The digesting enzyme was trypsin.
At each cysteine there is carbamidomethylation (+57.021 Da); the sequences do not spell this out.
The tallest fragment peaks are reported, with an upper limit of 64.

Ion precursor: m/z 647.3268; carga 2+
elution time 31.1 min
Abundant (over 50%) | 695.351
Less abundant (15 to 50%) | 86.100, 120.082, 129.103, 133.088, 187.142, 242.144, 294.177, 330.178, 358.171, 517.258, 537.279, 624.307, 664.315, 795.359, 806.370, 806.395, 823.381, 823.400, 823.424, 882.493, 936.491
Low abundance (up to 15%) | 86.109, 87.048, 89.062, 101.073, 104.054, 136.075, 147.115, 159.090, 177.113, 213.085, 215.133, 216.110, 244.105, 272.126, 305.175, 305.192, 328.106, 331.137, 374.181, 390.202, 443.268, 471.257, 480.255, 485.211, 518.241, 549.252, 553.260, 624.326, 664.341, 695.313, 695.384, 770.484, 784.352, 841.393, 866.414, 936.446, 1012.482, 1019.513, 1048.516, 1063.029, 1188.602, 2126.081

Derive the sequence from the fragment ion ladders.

The precursor appears at m/z 647.3268 with charge 2+; its neutral mass is 1292.639 Da.

Reading the y ions from the C-terminus, with water plus a proton (19.018) as the start:
y1 147.115: +128.097 = K
y2 294.177: +147.062 = F
y3 480.255: +186.078 = W
y4 537.279: +57.024 = G
y5 624.307: +87.028 = S
y6 695.351: +71.044 = A
y7 823.400: +128.049 = Q
y8 936.491: +113.091 = L/I
From the last y ion to the whole peptide (MH+): 357.16 = a gap of unknown composition

Take a proton (1.007) as the start and read the b series from the N-terminus:
b? 358.171: +357.164 = a gap of unknown composition
b? 471.257: +113.086 = L/I

The steps fix <gap 357.164>LQASGWFK, where a mass stands for residues that they leave open. Read L as L or I.

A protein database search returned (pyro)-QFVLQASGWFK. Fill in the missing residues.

The gap of 357.164 is (pyro)-QFV, calculated 357.169.
Peptide mass: 1292.655 Da (calculated).

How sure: confident
Fragment ions: 147.115: y1, 294.177: y2, 480.255: y3, 537.279: y4, 624.307: y5, 695.351: y6, 823.400: y7, 936.491: y8, 358.171: b3, 471.257: b4, 806.370: y7-NH3, 330.178: a3, 331.137: int. SGW, 120.082: Imm-F, 159.090: Imm-W